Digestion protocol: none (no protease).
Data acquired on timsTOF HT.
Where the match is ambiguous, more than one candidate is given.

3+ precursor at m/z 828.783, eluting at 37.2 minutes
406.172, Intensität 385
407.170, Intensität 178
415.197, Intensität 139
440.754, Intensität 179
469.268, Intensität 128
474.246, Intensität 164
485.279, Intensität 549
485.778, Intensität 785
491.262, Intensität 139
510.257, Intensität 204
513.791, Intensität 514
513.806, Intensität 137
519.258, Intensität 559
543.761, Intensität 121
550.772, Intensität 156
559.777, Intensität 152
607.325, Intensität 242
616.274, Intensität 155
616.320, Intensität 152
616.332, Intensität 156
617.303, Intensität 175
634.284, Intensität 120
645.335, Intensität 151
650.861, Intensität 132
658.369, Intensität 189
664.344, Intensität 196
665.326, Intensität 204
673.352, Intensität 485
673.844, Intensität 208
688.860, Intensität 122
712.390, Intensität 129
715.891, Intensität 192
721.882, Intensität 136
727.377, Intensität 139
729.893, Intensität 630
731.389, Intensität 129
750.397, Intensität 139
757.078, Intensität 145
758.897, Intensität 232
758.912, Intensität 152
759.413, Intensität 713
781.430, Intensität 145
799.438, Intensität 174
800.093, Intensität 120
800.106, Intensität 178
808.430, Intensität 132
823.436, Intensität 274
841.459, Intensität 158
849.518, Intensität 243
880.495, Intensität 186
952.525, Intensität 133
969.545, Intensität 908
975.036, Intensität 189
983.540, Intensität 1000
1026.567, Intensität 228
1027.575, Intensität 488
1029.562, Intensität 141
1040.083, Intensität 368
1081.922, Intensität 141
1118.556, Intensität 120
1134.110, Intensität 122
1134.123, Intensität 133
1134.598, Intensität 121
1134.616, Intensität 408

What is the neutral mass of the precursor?
2483.327 Da, where the mass equals 3 times (m/z − 1.00728).

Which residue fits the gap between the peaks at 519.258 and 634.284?
Peak-to-peak difference 115.026; matches aspartate (D), residue mass 115.027.

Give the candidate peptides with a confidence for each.
SGNFIDQTRVLNLGPITRQGVQA (99%)

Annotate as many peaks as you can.
b4 = 406.172 | y9^2 = 485.279 | a5 = 491.262 | b9^2 = 510.257 | y10^2 = 513.791 | b5 = 519.258 | b10-H2O^2 = 550.772 | b10^2 = 559.777 | b11-H2O^2 = 607.325 | b6-H2O = 616.274 | b11^2 = 616.320 | b6 = 634.284 | y6 = 658.369 | b12-H2O^2 = 664.344 | b12^2 = 673.352 | b13^2 = 729.893 | y7 = 759.413 | y9-NH3 = 952.525 | y9 = 969.545 | y18-NH3^2 = 975.036 | y18^2 = 983.540 | y10 = 1026.567 | y19^2 = 1040.083 | b10 = 1118.556 | b21^2 = 1134.110

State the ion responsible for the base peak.
Ion y18^2 is the peak at m/z 983.540: the last 18 residues (DQTRVLNLGPITRQGVQA), charge 2+.

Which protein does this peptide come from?
Uromodulin (Umod, Q91X17), residues 590 to 612.

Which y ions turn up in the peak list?
y6, y7, y9, y10, y18 and y19.

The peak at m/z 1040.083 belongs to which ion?
That's y19^2 at m/z 1040.083, in other words the last 19 residues (IDQTRVLNLGPITRQGVQA), charge 2+.